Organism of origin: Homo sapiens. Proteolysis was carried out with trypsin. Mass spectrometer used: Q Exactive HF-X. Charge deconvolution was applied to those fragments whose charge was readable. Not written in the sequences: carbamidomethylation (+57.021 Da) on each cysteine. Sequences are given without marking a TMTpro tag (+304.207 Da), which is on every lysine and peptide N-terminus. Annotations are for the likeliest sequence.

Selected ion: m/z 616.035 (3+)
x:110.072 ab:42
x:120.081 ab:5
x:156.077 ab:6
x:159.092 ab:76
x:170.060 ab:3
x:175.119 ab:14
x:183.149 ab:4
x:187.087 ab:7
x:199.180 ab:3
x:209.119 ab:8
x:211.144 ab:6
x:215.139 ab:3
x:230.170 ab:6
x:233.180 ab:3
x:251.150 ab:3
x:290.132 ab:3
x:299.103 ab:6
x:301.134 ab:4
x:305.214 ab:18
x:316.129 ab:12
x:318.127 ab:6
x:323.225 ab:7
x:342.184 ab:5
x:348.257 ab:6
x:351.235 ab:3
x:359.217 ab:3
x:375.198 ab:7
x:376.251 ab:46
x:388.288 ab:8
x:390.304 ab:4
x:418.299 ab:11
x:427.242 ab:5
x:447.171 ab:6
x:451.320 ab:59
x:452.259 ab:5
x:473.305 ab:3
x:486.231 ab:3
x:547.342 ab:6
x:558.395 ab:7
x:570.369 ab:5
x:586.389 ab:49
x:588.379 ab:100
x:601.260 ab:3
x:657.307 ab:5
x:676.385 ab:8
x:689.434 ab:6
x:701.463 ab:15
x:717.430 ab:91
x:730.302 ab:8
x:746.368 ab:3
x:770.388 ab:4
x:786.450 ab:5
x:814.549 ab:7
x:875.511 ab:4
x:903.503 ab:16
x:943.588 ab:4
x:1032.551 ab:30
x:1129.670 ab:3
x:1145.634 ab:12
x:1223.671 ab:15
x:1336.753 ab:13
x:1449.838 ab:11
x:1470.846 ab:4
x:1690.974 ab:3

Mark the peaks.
{"451.320": "y1 +K", "588.379": "y2 +H", "701.463": "y3 +I", "351.235": "y3²⁺", "814.549": "y4 +L", "943.588": "y5 +E", "1129.670": "y6 +W", "1470.846": "y9 +PLM", "376.251": "b1 +A", "473.305": "b2 +P", "586.389": "b3 +L", "717.430": "b4 +M", "903.503": "b5 +W", "1032.551": "b6 +E", "1145.634": "b7 +L", "570.369": "y2-H2O", "348.257": "a1", "558.395": "a3", "689.434": "a4", "875.511": "a5", "183.149": "int(PL-CO)", "211.144": "int(PL)", "251.150": "int(IH)", "290.132": "int(MW-CO)", "316.129": "int(WE)", "318.127": "int(MW)", "342.184": "int(PLM)", "447.171": "int(MWE)", "657.307": "int(PLMWE)", "770.388": "int(PLMWEL)", "110.072": "imm(H)", "159.092": "imm(W)", "305.214": "whole tag"}

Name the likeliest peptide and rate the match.
APLMWELIHK [very high]

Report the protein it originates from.
12S rRNA N(4)-cytidine methyltransferase METTL15 (METTL15, A6NJ78), residues 371 to 380.

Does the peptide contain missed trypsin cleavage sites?
No missed cleavages.